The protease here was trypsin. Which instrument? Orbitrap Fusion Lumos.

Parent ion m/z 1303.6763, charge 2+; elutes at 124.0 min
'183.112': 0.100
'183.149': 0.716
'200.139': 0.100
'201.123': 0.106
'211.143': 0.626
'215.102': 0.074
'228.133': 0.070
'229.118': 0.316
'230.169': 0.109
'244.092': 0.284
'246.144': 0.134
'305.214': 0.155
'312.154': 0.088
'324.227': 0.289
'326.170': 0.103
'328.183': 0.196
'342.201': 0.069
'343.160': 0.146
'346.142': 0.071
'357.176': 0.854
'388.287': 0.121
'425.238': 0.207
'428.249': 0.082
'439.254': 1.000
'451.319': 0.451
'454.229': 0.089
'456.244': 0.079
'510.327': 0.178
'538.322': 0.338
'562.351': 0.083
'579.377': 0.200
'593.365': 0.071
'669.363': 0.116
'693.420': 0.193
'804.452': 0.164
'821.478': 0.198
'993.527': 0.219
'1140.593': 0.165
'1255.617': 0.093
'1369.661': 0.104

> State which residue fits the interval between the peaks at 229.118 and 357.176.
The residue mass of glutamine (Q) is 128.059, which matches the gap of 128.058.

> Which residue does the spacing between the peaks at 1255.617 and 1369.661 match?
The difference is 114.044, which corresponds to asparagine (N), residue mass 114.043.

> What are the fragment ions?
- 451.319: y1 +K[+304.2071]
- 579.377: y2 +Q
- 693.420: y3 +N
- 821.478: y4 +Q
- 993.527: y6 +GD
- 1140.593: y7 +F
- 1255.617: y8 +D
- 1369.661: y9 +N
- 229.118: b2 +ID
- 357.176: b3 +Q
- 456.244: b4 +V
- 562.351: y2-17
- 804.452: y4-17
- 201.123: a2
- 428.249: a4
- 324.227: int(PII)
- 342.201: int(IID)
- 343.160: int(DQV)
- 346.142: int(DVM)
- 439.254: int(PIID)
- 538.322: int(PIIDV)
- 669.363: int(PIIDVM)
- 305.214: cleaved tag

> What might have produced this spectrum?
IDQVPIIDVMINDFGDQNQK[+304.2071]
ID confidence: secure